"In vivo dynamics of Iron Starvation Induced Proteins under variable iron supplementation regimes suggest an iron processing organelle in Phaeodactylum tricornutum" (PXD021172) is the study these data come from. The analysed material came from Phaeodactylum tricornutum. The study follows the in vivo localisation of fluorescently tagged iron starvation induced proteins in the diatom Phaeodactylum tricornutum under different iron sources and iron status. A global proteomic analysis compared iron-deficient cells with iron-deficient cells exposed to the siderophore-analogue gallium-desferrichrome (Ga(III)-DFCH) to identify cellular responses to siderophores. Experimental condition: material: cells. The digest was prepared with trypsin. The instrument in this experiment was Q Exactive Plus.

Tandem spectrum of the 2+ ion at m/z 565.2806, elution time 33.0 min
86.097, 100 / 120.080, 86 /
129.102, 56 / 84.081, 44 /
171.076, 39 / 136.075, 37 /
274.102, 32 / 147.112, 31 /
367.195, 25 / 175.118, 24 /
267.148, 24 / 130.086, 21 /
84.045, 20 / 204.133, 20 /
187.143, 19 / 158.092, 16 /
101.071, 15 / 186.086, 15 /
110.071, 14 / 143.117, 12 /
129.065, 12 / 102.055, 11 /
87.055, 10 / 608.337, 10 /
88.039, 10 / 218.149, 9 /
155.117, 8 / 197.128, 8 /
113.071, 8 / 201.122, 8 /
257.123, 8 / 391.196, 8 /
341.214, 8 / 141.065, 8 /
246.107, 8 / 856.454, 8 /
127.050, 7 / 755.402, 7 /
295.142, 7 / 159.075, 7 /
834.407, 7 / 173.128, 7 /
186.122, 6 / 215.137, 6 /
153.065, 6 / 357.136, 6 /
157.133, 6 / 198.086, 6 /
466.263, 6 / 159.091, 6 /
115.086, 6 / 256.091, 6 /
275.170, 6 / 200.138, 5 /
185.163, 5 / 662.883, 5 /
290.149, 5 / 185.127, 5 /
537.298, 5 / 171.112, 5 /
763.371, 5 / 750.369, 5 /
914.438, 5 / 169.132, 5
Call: (cam)-TDTFAAVYGK (80%); TD(cam)TFAAVYGK (5%)
Measured neutral mass: 1128.547 Da
Fragment matches (top candidate): 84.081 immonium K-NH3 | 88.039 immonium D | 120.080 immonium F | 129.102 y1-H2O | 130.086 y1-NH3 | 136.075 immonium Y | 147.112 y1 | 159.075 b1 | 186.122 y2-H2O | 204.133 y2 | 246.107 a2 | 256.091 b2-H2O | 274.102 b2 | 290.149 int(FAA) | 357.136 b3-H2O | 367.195 y3 | 391.196 int(TFAA) | 466.263 y4 | 537.298 y5 | 608.337 y6 | 755.402 y7 | 856.454 y8